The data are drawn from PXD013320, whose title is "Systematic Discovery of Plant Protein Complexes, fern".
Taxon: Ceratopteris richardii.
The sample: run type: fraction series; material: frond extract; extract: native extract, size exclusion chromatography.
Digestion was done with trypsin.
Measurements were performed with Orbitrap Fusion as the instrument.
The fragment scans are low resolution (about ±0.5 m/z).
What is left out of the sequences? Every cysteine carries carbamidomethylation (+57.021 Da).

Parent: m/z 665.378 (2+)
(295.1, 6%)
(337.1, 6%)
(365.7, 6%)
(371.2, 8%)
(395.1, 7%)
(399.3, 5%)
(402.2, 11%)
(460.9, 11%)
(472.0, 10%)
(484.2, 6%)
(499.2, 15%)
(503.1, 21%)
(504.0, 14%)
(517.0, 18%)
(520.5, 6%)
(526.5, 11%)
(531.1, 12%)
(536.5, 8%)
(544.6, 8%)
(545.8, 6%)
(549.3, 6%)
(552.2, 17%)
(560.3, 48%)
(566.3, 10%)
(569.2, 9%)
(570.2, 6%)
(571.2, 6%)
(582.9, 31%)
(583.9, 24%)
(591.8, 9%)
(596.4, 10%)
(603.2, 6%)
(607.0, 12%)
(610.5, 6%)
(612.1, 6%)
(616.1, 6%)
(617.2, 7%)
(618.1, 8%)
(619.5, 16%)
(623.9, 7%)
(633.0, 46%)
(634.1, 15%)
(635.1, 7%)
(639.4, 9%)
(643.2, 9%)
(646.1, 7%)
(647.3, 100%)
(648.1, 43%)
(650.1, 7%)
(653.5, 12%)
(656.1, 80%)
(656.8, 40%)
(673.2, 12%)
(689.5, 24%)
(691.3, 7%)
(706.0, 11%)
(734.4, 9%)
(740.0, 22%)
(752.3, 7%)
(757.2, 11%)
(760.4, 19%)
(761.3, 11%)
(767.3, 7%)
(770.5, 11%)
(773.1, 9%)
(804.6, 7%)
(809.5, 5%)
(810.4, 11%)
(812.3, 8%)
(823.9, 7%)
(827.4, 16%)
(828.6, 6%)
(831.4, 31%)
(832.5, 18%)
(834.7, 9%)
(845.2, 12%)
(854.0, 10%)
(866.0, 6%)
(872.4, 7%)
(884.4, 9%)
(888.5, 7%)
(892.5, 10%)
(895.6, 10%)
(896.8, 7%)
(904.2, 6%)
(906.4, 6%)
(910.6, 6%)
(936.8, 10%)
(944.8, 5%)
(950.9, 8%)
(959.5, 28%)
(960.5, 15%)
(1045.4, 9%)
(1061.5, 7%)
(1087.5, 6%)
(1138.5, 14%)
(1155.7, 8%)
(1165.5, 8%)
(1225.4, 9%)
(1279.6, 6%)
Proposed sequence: VASIQALSGTGAVR
Certainty: secure
Could also be: -
Modifications: none
Elemental formula: C56H100N18O19
Matched intensity: 41%
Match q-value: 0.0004
Peak identities: 371.2 b4+ | 402.2 y4+ | 499.2 b5+ | 503.1 y5+ | 552.2 b6-H2O+ | 560.3 y6+ | 570.2 b6+ | 647.3 y7+ | 648.1 y7+ isotope | 656.1 prec-H2O++ | 760.4 y8+ | 761.3 y8+ isotope | 770.5 b8+ | 809.5 b9-H2O+ | 810.4 b9-NH3+ | 827.4 b9+ | 831.4 y9+ | 832.5 y9+ isotope | 910.6 b10-H2O+ | 959.5 y10+ | 960.5 y10+ isotope | 1138.5 b13-NH3+ | 1155.7 b13+